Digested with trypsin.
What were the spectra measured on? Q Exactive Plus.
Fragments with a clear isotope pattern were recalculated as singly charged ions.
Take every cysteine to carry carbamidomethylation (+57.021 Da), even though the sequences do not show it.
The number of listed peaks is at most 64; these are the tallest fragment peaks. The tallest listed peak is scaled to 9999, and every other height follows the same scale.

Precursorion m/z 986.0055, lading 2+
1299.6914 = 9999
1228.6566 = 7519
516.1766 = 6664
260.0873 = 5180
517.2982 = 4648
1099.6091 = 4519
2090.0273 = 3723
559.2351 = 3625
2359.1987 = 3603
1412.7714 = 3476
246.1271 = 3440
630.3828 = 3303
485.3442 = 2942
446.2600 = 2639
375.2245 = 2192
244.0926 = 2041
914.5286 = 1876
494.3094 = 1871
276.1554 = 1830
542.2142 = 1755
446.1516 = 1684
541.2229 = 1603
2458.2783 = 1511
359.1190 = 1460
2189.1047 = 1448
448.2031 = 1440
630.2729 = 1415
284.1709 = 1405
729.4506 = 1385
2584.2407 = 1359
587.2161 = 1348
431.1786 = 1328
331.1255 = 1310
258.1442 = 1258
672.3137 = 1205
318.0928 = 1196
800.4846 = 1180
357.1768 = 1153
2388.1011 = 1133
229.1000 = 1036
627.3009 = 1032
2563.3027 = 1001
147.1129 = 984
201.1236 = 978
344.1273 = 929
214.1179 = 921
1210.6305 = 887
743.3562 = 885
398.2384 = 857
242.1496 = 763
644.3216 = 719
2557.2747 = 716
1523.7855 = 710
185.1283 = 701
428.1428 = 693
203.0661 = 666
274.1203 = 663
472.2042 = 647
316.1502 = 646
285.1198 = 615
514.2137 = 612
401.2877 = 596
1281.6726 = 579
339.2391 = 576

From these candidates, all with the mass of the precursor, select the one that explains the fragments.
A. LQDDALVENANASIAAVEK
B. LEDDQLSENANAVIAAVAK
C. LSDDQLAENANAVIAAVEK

The answer is C. Looking at matched b and y ions, we get 9 for A, 1 for B and 19 for C.

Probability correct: 99%
Matched peaks:
m/z 147.1129: y1
m/z 185.1283: internal LA
m/z 201.1236: b2
m/z 203.0661: internal SD
m/z 242.1496: internal QL
m/z 244.0926: internal DQ
m/z 258.1442: y2-H2O
m/z 276.1554: y2
m/z 316.1502: b3
m/z 318.0928: internal SDD
m/z 357.1768: internal DQL
m/z 359.1190: internal DDQ
m/z 375.2245: y3
m/z 398.2384: internal NAVI
m/z 431.1786: b4
m/z 446.1516: internal SDDQ
m/z 446.2600: y4
m/z 472.2042: internal DDQL
m/z 517.2982: y5
m/z 541.2229: b5-H2O
m/z 542.2142: b5-NH3
m/z 559.2351: b5
m/z 630.3828: y6
m/z 644.3216: a6
m/z 672.3137: b6
m/z 729.4506: y7
m/z 743.3562: b7
m/z 800.4846: y8
m/z 914.5286: y9
m/z 1099.6091: y11
m/z 1228.6566: y12
m/z 1281.6726: y13-H2O
m/z 1299.6914: y13
m/z 1412.7714: y14